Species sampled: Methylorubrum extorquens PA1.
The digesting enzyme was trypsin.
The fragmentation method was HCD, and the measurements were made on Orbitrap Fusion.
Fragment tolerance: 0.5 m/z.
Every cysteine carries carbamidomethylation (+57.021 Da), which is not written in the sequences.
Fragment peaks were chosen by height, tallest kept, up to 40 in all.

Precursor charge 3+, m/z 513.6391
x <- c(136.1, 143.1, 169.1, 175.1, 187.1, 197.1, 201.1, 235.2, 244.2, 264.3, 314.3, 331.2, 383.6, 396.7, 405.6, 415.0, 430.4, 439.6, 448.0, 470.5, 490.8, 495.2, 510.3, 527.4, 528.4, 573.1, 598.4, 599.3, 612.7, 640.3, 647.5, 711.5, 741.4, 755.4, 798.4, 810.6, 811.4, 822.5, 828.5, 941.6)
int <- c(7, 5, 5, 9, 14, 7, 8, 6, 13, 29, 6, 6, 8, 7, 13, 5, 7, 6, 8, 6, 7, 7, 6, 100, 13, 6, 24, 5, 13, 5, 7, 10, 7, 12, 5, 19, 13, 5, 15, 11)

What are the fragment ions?
| m/z | ion |
|---|---|
| 175.1 | y1+ +R |
| 331.2 | y3+ +VG |
| 430.4 | y4+ +V |
| 598.4 | y6+ +AP |
| 711.5 | y7+ +L |
| 798.4 | y8+ +S |
| 640.3 | b6+ |
| 741.4 | b7+ +T |
| 828.5 | b8+ +S |
| 415.0 | b8++ |
| 941.6 | b9+ +L |
| 314.3 | y3-NH3+ |
| 810.6 | b8-H2O+ |
| 264.3 | b5++ or y5++ |
| 527.4 | y5+ or b5+ |
| 599.3 | y6+ isotope |
| 811.4 | b8-H2O+ isotope |

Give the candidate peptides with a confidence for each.
#1 LRAEGLTSLAPVVGR: 99%

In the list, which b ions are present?
b6, b7, b8 and b9.